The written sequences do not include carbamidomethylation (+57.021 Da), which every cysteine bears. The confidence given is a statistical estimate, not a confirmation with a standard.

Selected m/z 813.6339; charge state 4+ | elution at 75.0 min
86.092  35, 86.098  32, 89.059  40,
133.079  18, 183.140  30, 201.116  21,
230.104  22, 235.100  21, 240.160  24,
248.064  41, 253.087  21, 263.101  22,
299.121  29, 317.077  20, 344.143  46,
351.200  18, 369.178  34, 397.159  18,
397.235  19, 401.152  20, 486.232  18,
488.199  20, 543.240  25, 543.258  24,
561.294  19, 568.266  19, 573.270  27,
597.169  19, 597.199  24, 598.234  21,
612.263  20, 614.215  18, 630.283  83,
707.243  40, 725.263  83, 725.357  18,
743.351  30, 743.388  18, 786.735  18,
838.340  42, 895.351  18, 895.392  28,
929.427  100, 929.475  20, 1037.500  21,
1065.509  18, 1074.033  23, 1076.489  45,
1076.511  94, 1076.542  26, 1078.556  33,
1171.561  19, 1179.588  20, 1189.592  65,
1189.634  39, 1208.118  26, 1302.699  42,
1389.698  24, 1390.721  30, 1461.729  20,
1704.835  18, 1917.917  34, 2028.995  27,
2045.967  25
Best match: CSSFDQIGPITQNVEDASILFDAISGHDSK - possible, 50% / CSSFDQIGPITQNVEDASLLFDAISGHDSK - possible, 50%
Mass alone cannot separate the I and L versions.
Identified fragments for the first candidate:
mz,ion
486.232,y(4)
543.258,y(5)
630.283,y(6)
743.351,y(7)
929.427,y(9)
1076.511,y(10)
1189.592,y(11)
1302.699,y(12)
1389.698,y(13)
1704.835,y(16)
1917.917,y(18)
2045.967,y(19)
1074.033,y(20) 2+
248.064,b(2)
597.199,b(5)
725.263,b(6)
838.340,b(7)
895.351,b(8)
235.100,y(4)-NH3 2+
612.263,y(6)-H2O
725.357,y(7)-H2O
1171.561,y(11)-H2O
2028.995,y(19)-NH3
1065.509,y(20)-NH3 2+
707.243,b(6)-H2O
263.101,int FD
344.143,int VED
86.098,immonium L/I
1390.721,y(13) isotope

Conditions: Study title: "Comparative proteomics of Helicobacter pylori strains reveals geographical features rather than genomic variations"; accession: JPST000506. Recorded for this sample: organism: Helicobacter pylori. The proteins had been digested by trypsin.